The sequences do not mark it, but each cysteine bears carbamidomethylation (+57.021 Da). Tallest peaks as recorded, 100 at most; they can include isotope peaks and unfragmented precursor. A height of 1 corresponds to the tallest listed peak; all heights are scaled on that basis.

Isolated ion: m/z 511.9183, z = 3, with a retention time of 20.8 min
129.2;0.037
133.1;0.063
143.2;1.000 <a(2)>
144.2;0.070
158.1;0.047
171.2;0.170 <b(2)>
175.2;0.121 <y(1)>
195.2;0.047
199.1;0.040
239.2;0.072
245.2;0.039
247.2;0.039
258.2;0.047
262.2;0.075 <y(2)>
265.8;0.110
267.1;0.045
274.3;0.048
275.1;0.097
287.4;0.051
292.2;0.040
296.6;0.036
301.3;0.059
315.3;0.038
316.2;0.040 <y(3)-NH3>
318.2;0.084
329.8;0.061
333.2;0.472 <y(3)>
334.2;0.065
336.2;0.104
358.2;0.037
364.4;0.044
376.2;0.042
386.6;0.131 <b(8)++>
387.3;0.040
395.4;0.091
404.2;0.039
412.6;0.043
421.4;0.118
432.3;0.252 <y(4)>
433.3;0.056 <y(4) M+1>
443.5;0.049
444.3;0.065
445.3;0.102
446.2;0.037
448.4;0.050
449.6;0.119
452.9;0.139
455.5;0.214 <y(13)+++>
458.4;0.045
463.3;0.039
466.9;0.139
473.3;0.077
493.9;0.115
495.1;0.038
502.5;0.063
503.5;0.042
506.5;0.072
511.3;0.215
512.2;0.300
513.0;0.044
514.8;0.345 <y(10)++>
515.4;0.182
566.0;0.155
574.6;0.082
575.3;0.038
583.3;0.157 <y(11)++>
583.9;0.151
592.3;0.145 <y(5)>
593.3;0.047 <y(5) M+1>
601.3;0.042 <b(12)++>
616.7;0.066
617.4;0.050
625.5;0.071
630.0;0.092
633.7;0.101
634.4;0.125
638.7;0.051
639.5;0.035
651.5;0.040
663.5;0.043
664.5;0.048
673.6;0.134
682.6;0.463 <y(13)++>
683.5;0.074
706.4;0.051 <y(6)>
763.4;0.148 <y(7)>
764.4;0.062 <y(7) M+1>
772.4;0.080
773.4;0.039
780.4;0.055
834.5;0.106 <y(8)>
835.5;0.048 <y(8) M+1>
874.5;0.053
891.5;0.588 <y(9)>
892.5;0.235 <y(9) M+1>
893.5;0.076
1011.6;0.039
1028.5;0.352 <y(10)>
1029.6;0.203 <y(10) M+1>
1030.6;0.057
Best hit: GLPTHHGAGNCVASR
ID confidence: near certain, 99%
Modifications: only the fixed ones; Formula: C62H100N24O20S; Intensity explained: 50%; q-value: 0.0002; Source protein: Uncharacterized protein (Tb10.389.1160, Q388Z1); Location: 304-318; Measured neutral mass: 1532.733 Da; Order not shown by the fragments: G1-L2, P3-T4

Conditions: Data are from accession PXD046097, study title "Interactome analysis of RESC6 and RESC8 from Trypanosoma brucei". The origin of the sample is Trypanosoma brucei. The study asks how the organizer protein RESC14 shapes protein interactions within the RNA editing substrate binding complex in Trypanosoma brucei mitochondria. RESC6 and RESC8 were TurboID-tagged in a RESC14 RNAi background, biotinylated mitochondrial proteins were pulled down with streptavidin, and the parental 29-13 cells served as the negative control. Conditions of this sample: strain: procyclic form 29-13; material: mitochondrial extract; extract: streptavidin pulldown of biotinylated proteins; genotype: RESC6-TurboID, RESC14 RNAi. Digest: trypsin. The instrument was Orbitrap Fusion Lumos, and the fragmentation method was HCD. Fragments were measured at unit resolution, so match them within 0.5 m/z.